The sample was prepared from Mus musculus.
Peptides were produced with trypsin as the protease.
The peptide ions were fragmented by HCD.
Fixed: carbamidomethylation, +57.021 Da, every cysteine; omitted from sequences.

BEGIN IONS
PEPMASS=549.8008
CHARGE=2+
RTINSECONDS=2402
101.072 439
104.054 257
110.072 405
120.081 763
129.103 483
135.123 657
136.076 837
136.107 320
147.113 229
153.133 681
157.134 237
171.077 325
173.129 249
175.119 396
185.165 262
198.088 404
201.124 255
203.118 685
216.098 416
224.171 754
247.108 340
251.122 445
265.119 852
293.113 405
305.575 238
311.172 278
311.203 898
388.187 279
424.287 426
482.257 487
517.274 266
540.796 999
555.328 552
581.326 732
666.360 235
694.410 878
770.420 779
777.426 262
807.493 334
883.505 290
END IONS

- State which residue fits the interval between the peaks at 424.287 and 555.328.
  Observed difference: 131.041. Matching residue: methionine (M). Residue mass: 131.040.

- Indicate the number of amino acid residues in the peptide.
  Residues: 10.

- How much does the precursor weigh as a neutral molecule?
  Taking the proton mass 1.00728 off the m/z and then multiplying by 2 gives 1097.587 Da.

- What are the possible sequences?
  1. QSLSQMLSAK[+6.0201] 0.99

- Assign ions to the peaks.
  - 540.796: prec-H2O++
- 311.203: y3+
- 770.420: y7+
- 224.171: y2+
- 153.133: y1+
- 135.123: y1-H2O+
- 555.328: y5+
- 101.072: a1+
- 424.287: y4+
- 216.098: b2+
- 198.088: b2-H2O+
- 136.107: y1-NH3+
- 883.505: y8+
- 311.172: b3-H2O+
- 104.054: imm. M
- 201.124: int(SL)
- 173.129: int(SL-CO)
- 666.360: y6-NH3+